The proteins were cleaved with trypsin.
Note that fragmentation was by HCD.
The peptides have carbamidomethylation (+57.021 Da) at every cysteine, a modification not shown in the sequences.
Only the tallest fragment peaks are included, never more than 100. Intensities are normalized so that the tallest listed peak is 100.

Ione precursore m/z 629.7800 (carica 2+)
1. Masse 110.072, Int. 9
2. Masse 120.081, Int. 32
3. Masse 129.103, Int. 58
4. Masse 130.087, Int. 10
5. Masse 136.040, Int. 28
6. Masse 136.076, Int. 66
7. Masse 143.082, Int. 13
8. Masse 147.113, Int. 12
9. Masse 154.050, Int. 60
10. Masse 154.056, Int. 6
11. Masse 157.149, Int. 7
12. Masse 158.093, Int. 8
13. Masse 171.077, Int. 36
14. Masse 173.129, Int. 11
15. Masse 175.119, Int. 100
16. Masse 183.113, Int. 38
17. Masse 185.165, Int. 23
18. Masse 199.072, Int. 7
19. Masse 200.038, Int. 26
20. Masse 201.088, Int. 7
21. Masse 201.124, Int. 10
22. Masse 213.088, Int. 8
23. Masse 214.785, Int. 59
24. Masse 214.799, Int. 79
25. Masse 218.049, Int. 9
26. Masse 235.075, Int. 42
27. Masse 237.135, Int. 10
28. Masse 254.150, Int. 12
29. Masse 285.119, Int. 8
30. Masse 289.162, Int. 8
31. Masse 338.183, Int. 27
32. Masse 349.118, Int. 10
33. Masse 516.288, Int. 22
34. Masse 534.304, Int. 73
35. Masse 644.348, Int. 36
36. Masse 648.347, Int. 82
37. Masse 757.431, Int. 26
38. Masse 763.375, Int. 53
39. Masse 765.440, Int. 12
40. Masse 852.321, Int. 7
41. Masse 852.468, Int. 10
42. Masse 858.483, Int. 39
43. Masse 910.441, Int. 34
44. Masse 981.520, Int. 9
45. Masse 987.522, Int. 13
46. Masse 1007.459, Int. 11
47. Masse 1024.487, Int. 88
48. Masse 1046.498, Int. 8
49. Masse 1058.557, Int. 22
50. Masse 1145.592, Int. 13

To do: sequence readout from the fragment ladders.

With m/z 629.7800 and charge 2+, the precursor has a neutral mass of 1257.545 Da.

y ions read from the C-terminal end; the starting point is water plus a proton (19.018):
y1 175.119: +156.101 = R
y2 338.183: +163.064 = Y
y4 534.304: +196.121 = a gap that may be P + V (this step gives no order)
y5 648.347: +114.043 = N
y6 763.375: +115.028 = D
y7 910.441: +147.066 = F
y8 1024.487: +114.046 = N
The gap from the last y ion to the whole peptide (MH+) is 234.07, which corresponds to a gap that may be M(+15.99) + S (this step gives no order)

b series | from N-terminus | start H+ (1.007):
b2 235.075: +234.068 = a gap that may be M(+15.99) + S (this step gives no order)
b3 349.118: +114.043 = N

These steps get as far as <234.068>NFDN<196.121>YR, leaving the gaps open.

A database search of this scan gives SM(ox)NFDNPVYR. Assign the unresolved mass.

234.068 Da is SM(ox), whose residues add up to 234.067.
196.121 Da is PV, whose residues add up to 196.121.
Whole peptide: calculated 1257.545 Da, measured 1257.545.

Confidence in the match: 99%
Matched peaks: 175.119 y1, 338.183 y2, 534.304 y4, 648.347 y5, 763.375 y6, 910.441 y7, 1024.487 y8, 235.075 b2, 349.118 b3, 158.093 y1-NH3, 1007.459 y8-NH3, 171.077 b2-CH4SO, 285.119 b3-CH4SO, 120.081 immonium F, 136.076 immonium Y